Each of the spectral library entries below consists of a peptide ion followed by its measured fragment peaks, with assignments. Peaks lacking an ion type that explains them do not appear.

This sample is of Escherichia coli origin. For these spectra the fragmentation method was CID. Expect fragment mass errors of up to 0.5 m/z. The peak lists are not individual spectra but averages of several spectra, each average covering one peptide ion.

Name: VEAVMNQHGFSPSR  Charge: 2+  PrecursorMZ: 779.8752
300.0 72 b3
359.3 251 y3
446.2 424 y4
447.3 114 y4 M+1
581.0 258 y10^2+
593.3 197 y5
594.4 61 y5 M+1
644.2 53 b6
650.4 729 y6
651.5 153 y6 M+1
666.0 999 y12^2+
730.6 136 y13^2+
755.4 51 b7-17
769.4 52 y7-18
771.2 324 p-18^2+
881.5 45 a8
909.3 248 b8
915.6 226 y8
916.6 118 y8 M+1
966.5 114 b9
1012.5 88 y9-17
1013.6 51 y9-17 M+1
1029.5 479 y9
1030.6 185 y9 M+1
1113.6 272 b10
1114.6 110 b10 M+1
1160.5 578 y10
1161.7 235 y10 M+1
1182.6 177 b11-18
1200.5 184 b11
1201.7 85 b11 M+1
1259.6 86 y11
Reliability: firm

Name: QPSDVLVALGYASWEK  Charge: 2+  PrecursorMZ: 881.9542
410.2 77 b4-18
411.2 212 b4-17
462.2 68 y3
509.2 42 b5-18
510.2 393 b5-17
511.2 61 b5-17 M+1
549.3 132 y4
620.3 125 y5
621.3 41 y5 M+1
622.4 69 b6-18
623.3 338 b6-17
624.3 85 b6-17 M+1
721.4 146 b7-18
722.4 336 b7-17
723.4 76 b7-17 M+1
739.4 52 b7
783.4 189 y6
784.4 51 y6 M+1
792.4 120 b8-18
793.4 295 b8-17
794.5 81 b8-17 M+1
810.4 62 b8
840.4 884 y7
841.4 333 y7 M+1
905.5 101 b9-18
923.5 53 b9
953.4 481 y8
954.5 175 y8 M+1
962.5 64 b10-18
963.5 107 b10-17
964.5 40 b10-17 M+1
1024.4 999 y9
1025.4 451 y9 M+1
1123.5 425 y10
1124.5 176 y10 M+1
1196.5 75 b12-18
1197.5 89 b12-17
1214.5 45 b12
1236.5 244 y11
1237.5 140 y11 M+1
1283.6 79 b13-18
1335.6 123 y12
1336.7 54 y12 M+1
1469.6 45 b14-18
1537.6 150 y14
1538.7 82 y14 M+1
1598.7 56 b15-18
1599.7 67 b15-17
Reliability: firm

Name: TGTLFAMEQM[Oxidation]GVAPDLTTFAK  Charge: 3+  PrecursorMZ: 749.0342
446.8 352 y8^2+
482.3 310 y9^2+
502.1 37 b5-18
520.0 52 b5
573.2 36 b6-18
591.2 62 b6
592.2 110 b11^2+
641.8 827 b12^2+
677.3 769 b13^2+
680.3 43 y6
697.9 63 y13^2+
704.2 99 b7-18
705.2 42 b7-18 M+1
722.2 160 b7
795.3 52 y7
827.6 85 y15^2+
851.2 69 b8
852.1 38 b8 M+1
892.3 999 y8
893.4 321 y8 M+1
936.8 36 y17^2+
963.3 634 y9
964.4 208 y9 M+1
979.3 41 b9
1005.3 33 b19-18^2+
1183.3 119 b11
1184.2 65 b11 M+1
1282.3 131 b12
1283.3 71 b12 M+1
1353.3 124 b13
1354.4 88 b13 M+1
Reliability: firm